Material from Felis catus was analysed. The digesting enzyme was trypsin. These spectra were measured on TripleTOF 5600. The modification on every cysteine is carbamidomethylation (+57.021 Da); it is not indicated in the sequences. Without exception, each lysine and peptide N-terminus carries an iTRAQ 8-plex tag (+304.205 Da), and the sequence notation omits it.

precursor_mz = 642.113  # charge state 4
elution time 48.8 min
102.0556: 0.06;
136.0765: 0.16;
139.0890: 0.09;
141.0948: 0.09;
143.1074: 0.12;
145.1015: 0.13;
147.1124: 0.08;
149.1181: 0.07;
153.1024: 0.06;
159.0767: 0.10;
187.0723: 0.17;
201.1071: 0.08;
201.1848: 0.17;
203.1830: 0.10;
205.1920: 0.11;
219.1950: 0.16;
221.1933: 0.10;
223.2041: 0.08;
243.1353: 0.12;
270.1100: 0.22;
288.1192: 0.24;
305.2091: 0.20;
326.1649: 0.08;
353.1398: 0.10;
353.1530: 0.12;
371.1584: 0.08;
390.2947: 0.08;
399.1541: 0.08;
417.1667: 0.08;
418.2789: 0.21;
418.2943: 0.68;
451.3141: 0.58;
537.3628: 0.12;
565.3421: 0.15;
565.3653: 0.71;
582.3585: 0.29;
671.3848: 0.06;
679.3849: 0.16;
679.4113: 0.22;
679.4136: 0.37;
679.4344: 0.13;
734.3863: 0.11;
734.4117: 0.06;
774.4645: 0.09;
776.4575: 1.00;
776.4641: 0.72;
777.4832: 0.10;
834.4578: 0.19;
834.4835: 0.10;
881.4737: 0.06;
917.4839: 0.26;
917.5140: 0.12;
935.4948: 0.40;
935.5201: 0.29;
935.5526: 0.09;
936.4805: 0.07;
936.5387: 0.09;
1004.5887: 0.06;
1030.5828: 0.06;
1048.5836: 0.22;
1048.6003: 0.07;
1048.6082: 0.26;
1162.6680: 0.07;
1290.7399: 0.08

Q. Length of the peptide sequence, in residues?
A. The peptide is 18 residues long.

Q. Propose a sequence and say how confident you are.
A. IFPGDTILETGEVIPPMK
Chance of being right: 99%
Also possible: nothing close

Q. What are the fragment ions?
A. 451.3141 -> y1+ | 582.3585 -> y2+ | 679.4113 -> y3+ | 776.4641 -> y4+ | 418.2943 -> b1+ | 565.3653 -> b2+ | 834.4578 -> b5+ | 935.5201 -> b6+ | 1048.6003 -> b7+ | 1290.7399 -> b9+ | 565.3421 -> y2-NH3+ | 917.5140 -> b6-H2O+ | 1030.5828 -> b7-H2O+ | 390.2947 -> a1+ | 537.3628 -> a2+ | 270.1100 -> internal-PGD | 288.1192 -> internal-ETG | 371.1584 -> internal-PGDT | 102.0556 -> immonium E

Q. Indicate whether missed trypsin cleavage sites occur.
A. There are none.

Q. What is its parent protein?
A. NADH dehydrogenase [ubiquinone] 1 beta subcomplex subunit 6 (NDUFB6, A0ABI7X971), residues 73 to 90.